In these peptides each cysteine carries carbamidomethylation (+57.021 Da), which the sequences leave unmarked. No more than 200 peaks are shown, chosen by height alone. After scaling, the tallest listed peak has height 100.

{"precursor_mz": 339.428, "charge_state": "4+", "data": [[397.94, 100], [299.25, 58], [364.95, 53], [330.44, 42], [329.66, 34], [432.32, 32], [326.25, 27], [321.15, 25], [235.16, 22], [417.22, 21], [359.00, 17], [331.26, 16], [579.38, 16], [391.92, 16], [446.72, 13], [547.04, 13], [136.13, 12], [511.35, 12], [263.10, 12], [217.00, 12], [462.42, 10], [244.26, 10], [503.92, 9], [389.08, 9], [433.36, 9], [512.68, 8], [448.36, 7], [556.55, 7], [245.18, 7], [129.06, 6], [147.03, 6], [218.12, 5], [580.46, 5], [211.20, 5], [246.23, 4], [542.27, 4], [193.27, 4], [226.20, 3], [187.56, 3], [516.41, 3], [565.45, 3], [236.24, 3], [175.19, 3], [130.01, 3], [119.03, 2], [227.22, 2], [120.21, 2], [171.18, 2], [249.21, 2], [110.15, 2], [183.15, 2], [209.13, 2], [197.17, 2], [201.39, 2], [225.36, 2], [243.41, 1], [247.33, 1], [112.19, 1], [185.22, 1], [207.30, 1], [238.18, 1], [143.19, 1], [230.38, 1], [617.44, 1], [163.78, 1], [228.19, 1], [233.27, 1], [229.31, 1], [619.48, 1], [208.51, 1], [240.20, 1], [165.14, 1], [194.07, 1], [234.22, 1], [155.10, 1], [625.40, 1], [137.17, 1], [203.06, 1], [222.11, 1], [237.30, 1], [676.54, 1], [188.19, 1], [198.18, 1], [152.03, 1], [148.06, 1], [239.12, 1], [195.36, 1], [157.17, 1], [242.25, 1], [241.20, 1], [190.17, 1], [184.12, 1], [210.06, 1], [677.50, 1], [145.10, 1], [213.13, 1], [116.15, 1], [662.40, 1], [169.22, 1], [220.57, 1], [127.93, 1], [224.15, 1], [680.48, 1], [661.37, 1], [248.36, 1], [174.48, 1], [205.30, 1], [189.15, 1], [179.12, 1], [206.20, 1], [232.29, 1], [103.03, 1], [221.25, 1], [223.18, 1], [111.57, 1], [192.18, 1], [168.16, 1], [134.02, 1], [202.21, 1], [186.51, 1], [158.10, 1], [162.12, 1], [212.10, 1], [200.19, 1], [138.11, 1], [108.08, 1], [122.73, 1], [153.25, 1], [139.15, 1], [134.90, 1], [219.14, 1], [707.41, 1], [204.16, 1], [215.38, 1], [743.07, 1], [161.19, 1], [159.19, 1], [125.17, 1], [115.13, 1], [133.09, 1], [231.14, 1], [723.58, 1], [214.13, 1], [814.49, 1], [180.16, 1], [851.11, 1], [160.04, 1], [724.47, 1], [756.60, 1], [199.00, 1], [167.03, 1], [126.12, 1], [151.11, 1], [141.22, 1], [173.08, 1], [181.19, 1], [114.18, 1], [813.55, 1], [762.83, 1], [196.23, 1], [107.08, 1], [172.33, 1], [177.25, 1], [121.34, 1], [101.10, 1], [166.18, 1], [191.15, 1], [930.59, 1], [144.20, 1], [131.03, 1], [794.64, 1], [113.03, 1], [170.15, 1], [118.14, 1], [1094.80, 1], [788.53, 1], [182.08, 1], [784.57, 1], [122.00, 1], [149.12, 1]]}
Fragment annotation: 147.03 y1 +K | 244.26 y2 +P | 331.26 y3 +S | 432.32 y4 +T | 217.00 y4++ | 579.38 y5 +F | 511.35 y9++ | 547.04 y10++ +A | 364.95 y10+++ | 397.94 y11+++ +V | 263.10 b2 +YV | 542.27 b5 +AAH | 389.08 b7++ +HP | 462.42 b8++ +F | 512.68 b9++ +T | 556.55 b10++ +S | 129.06 y1-H2O | 226.20 y2-H2O | 329.66 y6-H2O++ | 503.92 b9-H2O++ | 235.16 a2 | 136.13 imm(Y) | 433.36 y4 isotope | 580.46 y5 isotope
Possible identities:
* YVAAHHPFTSPK - 0.99
Modifications: none; Theoretical neutral mass: 1353.6830 Da; Share of listed intensity explained: 55%; Bonds covered: 9 of 11; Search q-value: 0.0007; Protein match: Aspartate--tRNA ligase (aspS, A6QHH2); Protein's organism: Staphylococcus aureus; Neutral mass: 1353.683 Da; Residues whose order the peaks leave open: A4-H5, H6-P7

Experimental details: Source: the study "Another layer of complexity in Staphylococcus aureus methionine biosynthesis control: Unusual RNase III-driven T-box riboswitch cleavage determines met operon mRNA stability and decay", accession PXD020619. The sample comes from Staphylococcus aureus subsp. aureus str. Newman. Sample details: strain: Newman; material: cells; medium: chemically defined medium without methionine; treatment: methionine addition after methionine deprivation; dose: 10 mM methionine. Proteolysis was carried out with trypsin. MS2 resolution: low (0.5 m/z tolerance).